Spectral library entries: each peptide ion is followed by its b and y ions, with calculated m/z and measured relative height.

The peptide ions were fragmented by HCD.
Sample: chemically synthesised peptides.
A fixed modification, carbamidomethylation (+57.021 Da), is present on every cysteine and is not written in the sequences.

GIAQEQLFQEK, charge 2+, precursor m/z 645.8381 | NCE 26
	147.113/12% "y1"
	171.113/41% "b2"
	242.150/25% "b3"
	276.155/21% "y2"
	370.208/10% "b4"
	396.716/1% "y6^2"
	404.214/28% "y3"
	461.237/1% "y7^2"
	499.251/12% "b5"
	525.267/22% "y8^2"
	551.282/60% "y4"
	560.785/55% "y9^2"
	617.327/2% "y10^2"
	627.310/5% "b6"
	664.366/35% "y5"
	740.394/11% "b7"
	792.425/47% "y6"
	887.462/7% "b8"
	921.468/100% "y7"
	1015.521/4% "b9"
	1049.526/37% "y8"
	1120.563/64% "y9"
	1144.563/4% "b10"

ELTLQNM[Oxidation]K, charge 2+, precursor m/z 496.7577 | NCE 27
	147.113/6% "y1"
	243.134/28% "b2"
	268.628/1% "y4^2"
	294.148/11% "y2"
	325.171/16% "y5^2"
	344.182/16% "b3"
	375.694/34% "y6^2"
	408.191/57% "y3"
	432.236/4% "y7^2"
	536.250/96% "y4"
	585.324/13% "b5"
	649.334/58% "y5"
	750.381/100% "y6"
	863.466/2% "y7"

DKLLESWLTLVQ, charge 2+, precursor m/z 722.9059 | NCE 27
	147.076/100% "y1"
	244.129/9% "b2"
	246.145/53% "y2"
	357.213/4% "b3"
	359.229/6% "y3"
	460.277/9% "y4"
	470.297/9% "b4"
	493.271/1% "b8^2"
	543.795/8% "b9^2"
	573.361/10% "y5"
	599.340/8% "b5"
	600.337/8% "b10^2"
	649.871/4% "b11^2"
	686.372/4% "b6"
	759.440/1% "y6"
	846.472/2% "y7"
	872.451/14% "b7"
	975.515/3% "y8"
	985.535/14% "b8"
	1086.583/16% "b9"
	1088.599/1% "y9"
	1199.667/34% "b10"
	1201.683/1% "y10"
	1298.735/29% "b11"

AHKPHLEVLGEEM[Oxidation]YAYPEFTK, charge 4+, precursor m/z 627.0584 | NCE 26
	147.113/12% "y1"
	209.103/14% "b2"
	248.160/7% "y2"
	311.166/10% "y5^2"
	392.697/7% "y6^2"
	395.229/7% "y3"
	447.570/4% "b12^3"
	456.756/9% "b8^2"
	496.582/25% "b13^3"
	513.298/13% "b9^2"
	541.809/14% "b10^2"
	550.936/5% "b14^3"
	574.615/3% "b15^3"
	583.265/6% "y9^2"
	606.330/47% "b11^2"
	621.324/94% "y5"
	670.852/69% "b12^2"
	684.394/3% "b6"
	744.369/100% "b13^2"
	766.377/6% "y19^3"
	784.388/69% "y6"
	825.901/19% "b14^2"
	855.425/38% "y7"
	861.419/16% "b15^2"
	1018.488/22% "y8"

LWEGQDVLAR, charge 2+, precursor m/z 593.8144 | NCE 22
	175.119/4% "y1"
	246.156/7% "y2"
	300.171/91% "b2"
	351.201/1% "y6^2"
	359.240/10% "y3"
	429.213/20% "b3"
	444.233/3% "y8^2"
	458.309/5% "y4"
	486.235/3% "b4"
	537.272/32% "y9^2"
	573.336/10% "y5"
	614.293/3% "b5"
	701.394/5% "y6"
	729.320/2% "b6"
	758.416/45% "y7"
	828.389/2% "b7"
	887.458/100% "y8"
	941.473/2% "b8"
	1012.510/1% "b9"
	1073.537/3% "y9"

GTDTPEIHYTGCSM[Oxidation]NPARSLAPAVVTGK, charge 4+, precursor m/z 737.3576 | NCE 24
	147.113/1% "y1"
	159.076/27% "b2"
	204.134/2% "y2"
	274.103/7% "b3"
	305.182/3% "y3"
	336.208/9% "y7^2"
	371.727/1% "y8^2"
	375.151/33% "b4"
	404.250/2% "y4"
	426.198/1% "b8^2"
	472.204/1% "b5"
	503.319/1% "y5"
	558.254/1% "b10^2"
	574.356/1% "y6"
	592.303/1% "y17^3"
	601.246/1% "b6"
	611.310/1% "y18^3"
	633.880/3% "y13^2"
	644.992/1% "y19^3"
	671.409/10% "y7"
	690.902/2% "y14^2"
	697.967/1% "b19^3"
	699.347/1% "y20^3"
	714.330/2% "b7"
	735.661/1% "b20^3"
	742.446/5% "y8"
	745.033/6% "y21^3"
	759.341/1% "b21^3"
	764.419/1% "y15^2"
	782.728/6% "y22^3"
	807.935/3% "y16^2"
	825.742/2% "y23^3"
	858.093/100% "y24^3"
	887.951/1% "y17^2"
	891.776/23% "y25^3"
	916.461/7% "y18^2"
	930.118/51% "y26^3"
	966.985/4% "y19^2"
	1046.447/1% "b19^2"
	1048.517/4% "y20^2"
	1117.046/2% "y21^2"
	1138.507/1% "b21^2"

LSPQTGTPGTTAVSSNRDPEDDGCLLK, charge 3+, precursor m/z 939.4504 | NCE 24
	147.113/8% "y1"
	187.144/8% "y3^2"
	201.123/9% "b2"
	426.235/9% "b4"
	527.282/9% "b5"
	590.333/33% "y5"
	685.352/15% "b7"
	705.360/39% "y6"
	782.404/8% "b8"
	938.939/8% "y17^2"
	1046.482/27% "y9"
	1066.500/100% "y20^2"
	1117.024/19% "y21^2"
	1145.534/41% "y22^2"
	1196.058/45% "y23^2"
	1308.614/11% "y25^2"

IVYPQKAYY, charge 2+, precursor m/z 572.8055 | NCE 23
	182.081/24% "y1"
	213.160/73% "b2"
	345.145/9% "y2"
	376.223/25% "b3"
	385.198/13% "y6^2"
	400.737/3% "b7^2"
	466.729/90% "y7^2"
	482.269/5% "b8^2"
	516.263/2% "y8^2"
	544.277/5% "y4"
	601.334/1% "b5"
	672.335/3% "y5"
	729.429/1% "b6"
	769.388/99% "y6"
	800.466/16% "b7"
	932.451/100% "y7"
	963.530/24% "b8"
	1031.520/7% "y8"

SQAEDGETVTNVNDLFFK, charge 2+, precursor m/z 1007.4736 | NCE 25
	147.113/7% "y1"
	216.098/45% "b2"
	287.135/29% "b3"
	294.181/17% "y2"
	416.178/10% "b4"
	441.250/28% "y3"
	669.361/10% "y5"
	717.269/10% "b7"
	818.316/8% "b8"
	899.928/22% "y16^2"
	917.385/11% "b9"
	996.515/38% "y8"
	1097.563/100% "y9"
	1196.631/39% "y10"
	1297.679/59% "y11"
	1483.743/25% "y13"
	1598.770/11% "y14"

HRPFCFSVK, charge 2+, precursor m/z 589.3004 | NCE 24
	147.113/54% "y1"
	246.181/31% "y2"
	294.167/65% "b2"
	333.213/15% "y3"
	423.197/19% "b6^2"
	466.713/53% "b7^2"
	480.282/12% "y4"
	516.248/67% "b8^2"
	520.771/14% "y8^2"
	845.388/17% "b6"
	884.433/100% "y7"
	932.420/26% "b7"
	1031.488/79% "b8"